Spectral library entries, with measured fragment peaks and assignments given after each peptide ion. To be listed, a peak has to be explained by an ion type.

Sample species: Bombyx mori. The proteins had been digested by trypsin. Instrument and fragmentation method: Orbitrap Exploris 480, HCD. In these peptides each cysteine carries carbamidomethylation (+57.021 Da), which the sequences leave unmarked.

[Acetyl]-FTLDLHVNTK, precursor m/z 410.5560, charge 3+
129.102 15 y1-H2O
130.086 10 y1-NH3
147.113 10 y1
162.091 100 a1
187.144 34 internal-TL-CO
197.129 2 internal-TL-H2O
201.123 5 internal-LD-CO
209.140 2 internal-HV-CO
214.119 2 internal-VN
215.139 4 internal-TL
223.155 2 internal-LH-CO
229.119 4 internal-LD
230.150 3 y2-H2O
237.135 6 internal-HV
248.161 8 y2
251.151 6 internal-LH
263.139 11 a2
273.123 7 b2-H2O
291.133 7 b2
299.669 10 y5 2+
312.156 2 internal-TLD-H2O
330.165 7 internal-TLD
344.194 2 y3-H2O
345.176 3 y3-NH3
350.218 3 internal-LHV
351.178 2 internal-HVN
356.210 6 y6 2+
362.204 11 y3
366.177 10 internal-DLH
413.725 4 y7 2+
461.271 15 y4
465.246 4 internal-DLHV
470.266 4 y8 2+
479.261 3 internal-LDLH
519.245 7 b4
520.790 2 y9 2+
598.332 14 y5
711.416 5 y6
808.437 2 y7-H2O
809.416 2 y7-NH3
826.442 11 y7
Probability correct: 90%

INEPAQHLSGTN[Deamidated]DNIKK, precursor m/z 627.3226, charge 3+
200.139 25 a2
211.108 33 b2-NH3
228.135 100 b2
275.208 44 y2
297.155 30 internal-PAQ
340.153 16 b3-NH3
357.179 19 b3
436.220 20 b4-H2O
454.230 50 b4
502.336 20 y4
547.301 23 internal-PAQHL
617.364 29 y5
714.388 21 y6-H2O
762.397 78 y14 2+
817.914 24 y15-H2O 2+
883.937 21 y16 2+
890.462 25 y8
977.494 60 y9
1090.577 33 y10
1227.642 22 y11
Probability correct: 98%